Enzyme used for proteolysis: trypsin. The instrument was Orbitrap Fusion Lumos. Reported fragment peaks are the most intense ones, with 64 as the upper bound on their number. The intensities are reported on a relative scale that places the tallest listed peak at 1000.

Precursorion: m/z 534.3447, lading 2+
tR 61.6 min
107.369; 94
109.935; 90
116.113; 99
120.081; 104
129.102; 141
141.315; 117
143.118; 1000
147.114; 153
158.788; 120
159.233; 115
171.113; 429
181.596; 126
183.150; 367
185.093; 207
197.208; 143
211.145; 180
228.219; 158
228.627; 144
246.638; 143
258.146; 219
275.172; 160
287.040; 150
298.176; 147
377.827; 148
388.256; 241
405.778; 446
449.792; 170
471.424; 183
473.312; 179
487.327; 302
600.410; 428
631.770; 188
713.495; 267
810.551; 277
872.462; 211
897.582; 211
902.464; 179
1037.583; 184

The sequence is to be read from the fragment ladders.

The precursor ion at m/z 534.3447 carries charge 2+, so its neutral mass is 1066.675 Da.

y series, read from the C-terminus, starting from water plus a proton (19.018):
y1 147.114: +128.096 = K
y2 275.172: +128.058 = Q
y3 388.256: +113.084 = L/I
y4 487.327: +99.071 = V
y5 600.410: +113.083 = L/I
y6 713.495: +113.085 = L/I
y7 810.551: +97.056 = P
y8 897.582: +87.031 = S
Difference between MH+ and the last y ion: 170.10 = a gap that fits A + V, or G + L/I (order open)

b series, N-terminal end first, starting from the mass of a proton (1.007):
b2 171.113: +170.106 = a gap that fits A + V, or G + L/I (order open)
b3 258.146: +87.033 = S

What the steps support is [170.106]SPLLVLQK; they leave the rest open. L = Leu or Ile.

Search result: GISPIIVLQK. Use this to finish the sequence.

170.106 Da is GI, whose residues add up to 170.106.
Total: 1066.675 Da calculated, 1066.675 Da from the precursor.

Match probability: 99%
What each peak is:
- 129.10: y1-H2O
- 143.12: a2
- 147.11: y1
- 171.11: b2
- 183.15: int. PI-CO
- 185.09: int. SP
- 211.15: int. PI
- 258.15: b3
- 275.17: y2
- 298.18: int. ISP
- 388.26: y3
- 405.78: y7(2+)
- 487.33: y4
- 600.41: y5
- 713.50: y6
- 810.55: y7
- 897.58: y8